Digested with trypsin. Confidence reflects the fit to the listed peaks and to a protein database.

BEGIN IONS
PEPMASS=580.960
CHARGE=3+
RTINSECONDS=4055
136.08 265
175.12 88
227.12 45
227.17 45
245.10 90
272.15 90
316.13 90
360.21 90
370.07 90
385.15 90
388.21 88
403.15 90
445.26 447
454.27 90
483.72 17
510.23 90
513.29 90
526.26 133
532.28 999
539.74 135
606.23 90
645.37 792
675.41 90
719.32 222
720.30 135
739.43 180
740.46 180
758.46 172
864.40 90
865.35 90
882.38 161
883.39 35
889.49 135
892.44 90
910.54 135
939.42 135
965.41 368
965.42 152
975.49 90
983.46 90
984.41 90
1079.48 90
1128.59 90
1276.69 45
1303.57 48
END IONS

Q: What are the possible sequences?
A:
- M(ox)NWTGLYTLLSGVNR (confidence 98%)

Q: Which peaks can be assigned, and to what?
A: 175.12 y(1) | 445.26 y(4) | 532.28 y(5) | 606.23 b(5) | 645.37 y(6) | 719.32 b(6) | 740.46 y(7)-H2O | 758.46 y(7) | 864.40 b(7)-H2O | 865.35 b(7)-NH3 | 882.38 b(7) | 883.39 b(7) iso1 | 965.42 b(8)-H2O | 983.46 b(8) | 1079.48 b(9)-NH3 | 1276.69 y(12)-NH3

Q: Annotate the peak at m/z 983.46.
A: The ion at m/z 983.46 is b(8), corresponding to the first 8 residues (MNWTGLYT), charge 1+.

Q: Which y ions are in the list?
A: y1, y4, y5, y6 and y7.